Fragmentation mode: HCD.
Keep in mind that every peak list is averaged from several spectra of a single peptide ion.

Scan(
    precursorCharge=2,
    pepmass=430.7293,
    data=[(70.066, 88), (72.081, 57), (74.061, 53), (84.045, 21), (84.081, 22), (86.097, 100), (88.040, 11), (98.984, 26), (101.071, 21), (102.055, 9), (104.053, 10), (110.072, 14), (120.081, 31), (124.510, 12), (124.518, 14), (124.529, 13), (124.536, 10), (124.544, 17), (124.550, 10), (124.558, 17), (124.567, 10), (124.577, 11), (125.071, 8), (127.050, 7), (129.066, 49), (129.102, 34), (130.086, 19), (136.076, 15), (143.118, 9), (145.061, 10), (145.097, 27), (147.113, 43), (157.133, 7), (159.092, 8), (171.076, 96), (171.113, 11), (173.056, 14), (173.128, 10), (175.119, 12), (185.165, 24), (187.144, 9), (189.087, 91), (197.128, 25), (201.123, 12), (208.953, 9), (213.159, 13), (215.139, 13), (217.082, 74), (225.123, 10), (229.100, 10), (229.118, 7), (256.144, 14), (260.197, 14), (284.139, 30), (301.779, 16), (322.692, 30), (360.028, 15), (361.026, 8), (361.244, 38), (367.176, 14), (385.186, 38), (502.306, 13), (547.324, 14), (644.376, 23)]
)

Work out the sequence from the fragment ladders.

The precursor sits at m/z 430.7293 with charge 2+, so the neutral mass is 859.444 Da.

Reading the y ions from the C-terminus, with water plus a proton (19.018) as the start:
y1 147.113: +128.095 = K
y2 260.197: +113.084 = L/I
y3 361.244: +101.047 = T
y4 547.324: +186.080 = W
y5 644.376: +97.052 = P
Step from the final y ion to the whole peptide (MH+): 216.08 = perhaps C + L/I, or D + T, or E + S (order unknown)

The steps fix (216.08 Da)PWTLK, where a mass stands for residues that they leave open. L is written for L/I.

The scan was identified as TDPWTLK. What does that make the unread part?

TD accounts for the 216.08 gap (calc. 216.075).
Peptide mass: 859.444 Da (calculated).

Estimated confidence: 0.99
Ion assignments: 70.066: immonium P | 74.061: a1 | 84.081: immonium K-NH3 | 86.097: immonium L/I | 88.040: immonium D | 129.102: y1-H2O | 130.086: y1-NH3 | 147.113: y1 | 159.092: immonium W | 189.087: a2 | 217.082: b2 | 260.197: y2 | 322.692: y5++ | 361.244: y3 | 367.176: PWT-H2O internal | 385.186: PWT internal | 547.324: y4 | 644.376: y5